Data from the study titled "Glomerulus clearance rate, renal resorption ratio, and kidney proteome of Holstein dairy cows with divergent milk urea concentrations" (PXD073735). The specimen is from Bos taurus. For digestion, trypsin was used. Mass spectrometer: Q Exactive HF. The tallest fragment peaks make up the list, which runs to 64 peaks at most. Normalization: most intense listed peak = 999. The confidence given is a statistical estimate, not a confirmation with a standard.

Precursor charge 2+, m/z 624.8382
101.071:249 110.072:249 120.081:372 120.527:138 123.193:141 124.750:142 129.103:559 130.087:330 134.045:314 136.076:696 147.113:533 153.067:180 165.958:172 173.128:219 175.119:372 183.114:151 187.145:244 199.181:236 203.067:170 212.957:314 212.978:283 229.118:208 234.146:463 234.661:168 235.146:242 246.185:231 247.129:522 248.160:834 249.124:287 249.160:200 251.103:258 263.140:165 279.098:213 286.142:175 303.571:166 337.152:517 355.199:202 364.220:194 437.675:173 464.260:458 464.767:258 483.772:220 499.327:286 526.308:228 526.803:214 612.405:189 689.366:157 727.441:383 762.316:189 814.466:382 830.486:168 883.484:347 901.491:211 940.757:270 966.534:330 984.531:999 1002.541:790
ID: KGSLLIDSSTID
Match probability: 0.99
Elemental formula: C53H93N13O21; Theoretical neutral mass: 1247.6609 Da; Matched intensity: 28%; Cleavages seen: 7 of 11; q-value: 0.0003; From protein: 3-hydroxyisobutyrate dehydrogenase, mitochondrial (HIBADH, Q2HJD7); Protein positions: 125-136; Protein's organism: Bos taurus; Residues whose order the peaks leave open: K1-L5
Assignments: 134.045 [y1], 229.118 [y2-H2O], 247.129 [y2], 364.220 [b7(2+)], 499.327 [b5], 612.405 [b6], 727.441 [b7], 814.466 [b8], 883.484 [b9-H2O], 901.491 [b9], 984.531 [b10-H2O], 1002.541 [b10]